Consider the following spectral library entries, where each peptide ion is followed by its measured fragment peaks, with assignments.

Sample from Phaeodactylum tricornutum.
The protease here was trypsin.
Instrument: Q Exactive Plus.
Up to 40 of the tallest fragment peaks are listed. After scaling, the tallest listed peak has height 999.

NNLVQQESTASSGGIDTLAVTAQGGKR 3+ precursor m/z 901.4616
1617.841 ; intensité 183 "y17"
1531.822 ; intensité 89
1443.798 ; intensité 190 "y15"
1216.660 ; intensité 282 "y12"
1181.594 ; intensité 145
1131.556 ; intensité 94 "y23++"
1123.054 ; intensité 275 "y23-NH3++"
1122.555 ; intensité 98 "y23-H2O++"
1114.550 ; intensité 99
1101.634 ; intensité 229 "y11"
1067.543 ; intensité 137 "y22++"
1059.034 ; intensité 101 "y22-NH3++"
1003.502 ; intensité 169 "y21++"
1000.586 ; intensité 104 "y10"
938.981 ; intensité 150 "y20++"
887.504 ; intensité 452 "y9"
873.453 ; intensité 159
849.450 ; intensité 191
844.934 ; intensité 102 "y18++"
840.445 ; intensité 64
816.465 ; intensité 290 "y8"
809.928 ; intensité 62
788.364 ; intensité 274
761.385 ; intensité 178
717.396 ; intensité 517 "y7"
616.347 ; intensité 164 "y6"
599.337 ; intensité 103
585.319 ; intensité 118
545.314 ; intensité 106 "y5"
486.252 ; intensité 168
441.243 ; intensité 119 "b4"
417.256 ; intensité 121 "y4"
342.175 ; intensité 997 "b3"
314.179 ; intensité 136 "a3"
258.106 ; intensité 60 "internal-QE"
229.092 ; intensité 999 "b2"
228.133 ; intensité 61 "internal-NL"
227.102 ; intensité 138
212.065 ; intensité 182 "b2-NH3"
199.107 ; intensité 104
ID confidence: firm, 99%

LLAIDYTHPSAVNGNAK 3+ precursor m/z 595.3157
994.506 ; intensité 123 "y10"
931.413 ; intensité 135
906.458 ; intensité 192
905.458 ; intensité 107
857.445 ; intensité 809 "y9"
849.422 ; intensité 111
840.422 ; intensité 130 "y9-NH3"
779.386 ; intensité 179 "y15++"
760.394 ; intensité 117 "y8"
742.448 ; intensité 275
706.360 ; intensité 109
701.321 ; intensité 104
687.324 ; intensité 133 "y13++"
673.337 ; intensité 111
578.319 ; intensité 112
577.292 ; intensité 105
559.291 ; intensité 112
527.353 ; intensité 153
503.259 ; intensité 134 "y5"
497.756 ; intensité 114 "y10++"
323.190 ; intensité 361
322.187 ; intensité 270
320.196 ; intensité 110
300.155 ; intensité 148 "internal-AID"
298.212 ; intensité 151 "b3"
227.175 ; intensité 535 "b2"
218.150 ; intensité 119 "y2"
199.180 ; intensité 999 "a2"
185.128 ; intensité 277 "internal-LA"
175.119 ; intensité 260
159.091 ; intensité 119
158.092 ; intensité 153
157.133 ; intensité 368 "internal-LA-CO"
155.081 ; intensité 115
147.113 ; intensité 258 "y1"
143.118 ; intensité 137
136.076 ; intensité 394 "imm(Y)"
130.086 ; intensité 131 "y1-NH3"
130.065 ; intensité 168
129.102 ; intensité 445 "y1-H2O"
ID confidence: firm, 99%

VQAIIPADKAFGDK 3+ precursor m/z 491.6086
948.475 ; intensité 923 "y9"
851.422 ; intensité 216 "y8"
802.368 ; intensité 147
780.384 ; intensité 174 "y7"
665.360 ; intensité 165 "y6"
656.343 ; intensité 167
630.322 ; intensité 126 "internal-PADKAF"
537.265 ; intensité 225 "y5"
531.283 ; intensité 119 "y10++"
483.256 ; intensité 133 "internal-PADKA"
474.741 ; intensité 999 "y9++"
466.229 ; intensité 205 "y4"
440.770 ; intensité 102
412.215 ; intensité 139 "internal-PADK"
313.186 ; intensité 121 "internal-QAI"
299.170 ; intensité 144 "b3"
284.123 ; intensité 133 "internal-PAD"
279.133 ; intensité 608
228.133 ; intensité 416 "b2"
211.107 ; intensité 251 "b2-NH3"
200.102 ; intensité 105 "internal-QA"
199.180 ; intensité 158
194.080 ; intensité 145
187.143 ; intensité 92
185.128 ; intensité 519 "internal-AI"
177.102 ; intensité 154
175.118 ; intensité 311
173.128 ; intensité 98
169.096 ; intensité 122 "internal-PA"
157.133 ; intensité 449 "internal-AI-CO"
147.112 ; intensité 234 "y1"
143.117 ; intensité 166
141.102 ; intensité 129 "internal-PA-CO"
136.075 ; intensité 558
130.086 ; intensité 193 "y1-NH3"
129.102 ; intensité 564 "y1-H2O"
120.081 ; intensité 436 "imm(F)"
117.102 ; intensité 493
110.071 ; intensité 189
102.055 ; intensité 94
ID confidence: firm, 99%